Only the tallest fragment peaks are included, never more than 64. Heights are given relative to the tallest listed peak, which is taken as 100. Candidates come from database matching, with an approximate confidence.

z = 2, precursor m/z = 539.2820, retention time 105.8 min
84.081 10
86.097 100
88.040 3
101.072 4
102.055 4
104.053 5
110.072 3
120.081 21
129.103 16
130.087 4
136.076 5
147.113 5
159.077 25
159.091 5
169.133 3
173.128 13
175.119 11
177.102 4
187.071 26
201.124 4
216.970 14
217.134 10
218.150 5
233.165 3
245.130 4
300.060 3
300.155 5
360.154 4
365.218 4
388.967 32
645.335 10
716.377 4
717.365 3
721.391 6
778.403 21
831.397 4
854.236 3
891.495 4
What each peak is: 84.081 -> Imm-K-NH3, 86.097 -> Imm-L/I, 88.040 -> a1, 102.055 -> Imm-E, 120.081 -> Imm-F, 129.103 -> y1-H2O, 130.087 -> y1-NH3, 147.113 -> y1, 159.077 -> a2, 187.071 -> b2, 201.124 -> y2-NH3, 218.150 -> y2, 300.155 -> b3, 365.218 -> y3, 721.391 -> y6, 778.403 -> y7, 891.495 -> y8
Rank 1: DALGNEIFAK [firm, 98%]
Molecular formula: C48H76N12O16 | Share of listed intensity explained: 64% | Neutral mass: 1076.549 Da

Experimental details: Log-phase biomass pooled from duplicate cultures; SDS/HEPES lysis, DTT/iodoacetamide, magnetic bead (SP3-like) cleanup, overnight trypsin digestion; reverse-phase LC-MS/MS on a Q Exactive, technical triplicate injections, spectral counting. The digest was prepared with trypsin. Measured on Q Exactive.